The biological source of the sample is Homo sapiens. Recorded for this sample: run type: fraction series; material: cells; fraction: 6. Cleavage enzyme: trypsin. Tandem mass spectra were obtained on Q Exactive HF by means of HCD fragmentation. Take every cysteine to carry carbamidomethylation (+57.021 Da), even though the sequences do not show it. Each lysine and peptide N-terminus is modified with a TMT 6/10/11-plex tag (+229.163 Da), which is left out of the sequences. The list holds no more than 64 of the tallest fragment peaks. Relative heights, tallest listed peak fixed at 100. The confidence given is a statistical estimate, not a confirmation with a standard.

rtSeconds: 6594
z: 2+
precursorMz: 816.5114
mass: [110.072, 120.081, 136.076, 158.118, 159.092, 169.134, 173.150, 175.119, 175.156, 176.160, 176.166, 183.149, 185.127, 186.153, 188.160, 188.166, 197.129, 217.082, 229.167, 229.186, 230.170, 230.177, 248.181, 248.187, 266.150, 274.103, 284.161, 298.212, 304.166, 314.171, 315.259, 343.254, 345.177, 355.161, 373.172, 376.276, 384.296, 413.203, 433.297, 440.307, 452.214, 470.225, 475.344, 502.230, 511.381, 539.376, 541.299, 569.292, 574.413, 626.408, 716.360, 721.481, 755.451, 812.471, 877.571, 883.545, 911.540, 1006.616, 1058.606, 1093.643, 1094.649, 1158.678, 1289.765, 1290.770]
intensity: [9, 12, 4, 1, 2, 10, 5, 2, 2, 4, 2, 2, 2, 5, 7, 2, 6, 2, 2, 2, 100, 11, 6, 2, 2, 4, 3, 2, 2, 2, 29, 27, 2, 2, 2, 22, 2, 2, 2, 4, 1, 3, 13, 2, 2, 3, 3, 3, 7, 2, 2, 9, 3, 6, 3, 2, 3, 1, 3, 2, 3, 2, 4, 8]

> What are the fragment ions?
120.081 immonium F; 230.170 tag ion; 266.150 int PVS-H2O; 274.103 int SEG; 284.161 int PVS; 304.166 int GVF; 315.259 a1; 343.254 b1; 373.172 int VSEG; 376.276 y1; 413.203 int PVSE; 440.307 b2; 470.225 int PVSEG; 475.344 y2; 511.381 a3; 539.376 b3; 569.292 int PVSEGV; 574.413 y3; 626.408 b4; 721.481 y4; 755.451 b5; 812.471 b6; 877.571 y6; 883.545 a7; 911.540 b7; 1006.616 y7; 1058.606 b8; 1093.643 y8; 1094.649 y8 iso1; 1289.765 y10

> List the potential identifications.
LPVSEGVFVVK (confidence 99%)

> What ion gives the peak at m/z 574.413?
Identity of m/z 574.413: y3 - the last 3 residues (VVK), charge 1+.